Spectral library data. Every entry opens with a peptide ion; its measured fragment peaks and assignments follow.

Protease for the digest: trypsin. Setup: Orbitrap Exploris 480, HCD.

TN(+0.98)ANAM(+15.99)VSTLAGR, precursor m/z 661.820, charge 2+
110.071 ... 9.6; 112.050 ... 5.3;
119.081 ... 4.9; 120.081 ... 4.6;
129.066 ... 9.9 "internal AG"; 129.102 ... 9.5;
136.075 ... 13.8; 141.066 ... 5.8;
158.092 ... 9.1 "y1-NH3"; 159.076 ... 6.0;
171.076 ... 11.4; 175.119 ... 17.6 "y1";
186.087 ... 10.4 "internal AN"; 199.071 ... 7.4 "b2-H2O";
216.097 ... 14.4; 217.081 ... 31.0 "b2";
219.079 ... 4.6 "internal AM(+15.99)"; 232.140 ... 16.1 "y2";
242.113 ... 8.0; 260.124 ... 9.6 "a3";
270.108 ... 7.0 "b3-H2O"; 288.118 ... 15.7 "b3";
301.113 ... 7.4 "internal N(+0.98)AN"; 303.177 ... 21.0 "y3";
333.122 ... 6.8 "internal NAM(+15.99)"; 339.129 ... 7.3;
357.139 ... 5.5; 362.134 ... 12.2;
384.150 ... 9.5 "b4-H2O"; 385.134 ... 15.5 "b4-NH3";
402.161 ... 7.1 "b4"; 416.261 ... 10.4 "y4";
428.177 ... 5.8; 438.162 ... 8.2;
455.188 ... 12.2 "b5-H2O"; 456.171 ... 16.2 "b5-NH3";
473.197 ... 5.9 "b5"; 486.266 ... 5.7;
505.239 ... 4.4; 517.308 ... 20.8 "y5";
530.303 ... 5.6; 579.298 ... 4.5;
585.195 ... 4.8; 602.224 ... 5.3 "b6-H2O";
603.207 ... 5.3 "b6-NH3"; 604.340 ... 100.0 "y6";
612.303 ... 4.5; 621.311 ... 8.9;
629.822 ... 13.5 "precursor-CH4SO(2+)"; 700.409 ... 10.9;
703.408 ... 82.9 "y7"; 786.446 ... 55.6 "y8-CH4SO";
799.476 ... 12.2; 850.443 ... 47.3 "y8";
857.482 ... 36.0 "y9-CH4SO"; 862.425 ... 18.6;
870.515 ... 14.4; 921.480 ... 31.7 "y9";
954.496 ... 4.4; 971.525 ... 41.5 "y10-CH4SO";
1018.505 ... 8.0 "y10-NH3"; 1035.523 ... 32.8 "y10";
1042.562 ... 9.3 "y11-CH4SO"; 1106.558 ... 9.0 "y11"
Posterior probability: 0.98

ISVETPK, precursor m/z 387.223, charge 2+
110.071 ... 10.1; 120.081 ... 5.7;
125.107 ... 1.6; 129.066 ... 3.2;
129.102 ... 8.5 "y1-H2O"; 130.086 ... 2.5 "y1-NH3";
136.076 ... 4.7; 142.122 ... 4.3;
147.113 ... 4.6 "y1"; 152.107 ... 1.8;
157.061 ... 1.6; 159.113 ... 2.0;
173.128 ... 8.8 "a2"; 174.087 ... 2.4;
175.119 ... 7.6; 185.092 ... 1.9;
187.107 ... 2.7; 187.144 ... 5.1;
199.180 ... 3.6; 201.123 ... 4.8 "b2";
202.082 ... 2.3; 203.102 ... 7.8;
215.139 ... 2.2; 216.098 ... 3.9;
226.155 ... 2.6 "y2-H2O"; 231.112 ... 2.8;
231.605 ... 2.0; 232.140 ... 4.3;
244.165 ... 19.3 "y2"; 257.140 ... 3.6;
285.118 ... 2.0; 285.134 ... 6.2;
298.140 ... 1.9; 303.130 ... 1.8;
316.146 ... 2.3; 321.649 ... 1.9;
322.141 ... 9.1; 323.149 ... 2.8;
331.139 ... 1.7; 345.213 ... 4.2 "y3";
352.174 ... 1.8; 364.178 ... 2.8;
369.199 ... 6.9; 369.678 ... 4.4;
370.171 ... 13.5; 371.193 ... 1.6;
372.691 ... 1.7; 378.192 ... 18.6;
378.683 ... 100.0; 380.209 ... 2.5;
398.220 ... 2.3; 456.246 ... 1.8 "y4-H2O";
474.256 ... 2.5 "y4"; 500.239 ... 10.1;
545.294 ... 1.9; 546.294 ... 3.9;
554.273 ... 1.9; 573.324 ... 7.2 "y5";
628.265 ... 1.8; 631.280 ... 16.3;
642.344 ... 4.0 "y6-H2O"; 645.291 ... 18.4;
660.356 ... 24.9 "y6"; 744.364 ... 5.0
Posterior probability: 0.99

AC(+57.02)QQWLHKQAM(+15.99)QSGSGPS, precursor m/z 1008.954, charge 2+
115.021 ... 8.0; 129.102 ... 8.6;
129.167 ... 5.7; 155.081 ... 6.7;
160.042 ... 7.0; 175.119 ... 8.6;
188.037 ... 6.0; 203.102 ... 23.1 "y2";
228.022 ... 5.2; 232.074 ... 6.9 "b2";
252.035 ... 26.6; 257.124 ... 8.9;
260.123 ... 9.5 "y3"; 265.108 ... 5.9;
270.045 ... 7.2; 279.046 ... 8.1;
322.678 ... 100.0; 340.999 ... 5.7;
358.537 ... 6.2; 389.613 ... 7.0;
435.886 ... 6.3; 488.189 ... 10.3 "b4";
536.028 ... 5.7; 563.032 ... 7.0;
644.352 ... 7.6; 674.274 ... 16.2 "b5";
692.324 ... 8.2; 755.337 ... 7.2 "b12-NH3(2+)";
787.354 ... 10.9 "b6"; 840.370 ... 6.9;
861.423 ... 6.4; 879.393 ... 8.8 "b15(2+)";
899.415 ... 7.9; 902.446 ... 12.1;
968.940 ... 9.7; 976.955 ... 30.2 "precursor-CH4SO(2+)";
991.427 ... 16.0; 991.951 ... 7.3;
1000.454 ... 22.8; 1000.939 ... 11.4;
1029.478 ... 10.6; 1052.506 ... 9.3 "b8";
1093.499 ... 11.7 "y11"; 1173.526 ... 6.7;
1251.601 ... 11.7 "b10"; 1398.645 ... 8.8 "b11"
Posterior probability: 0.99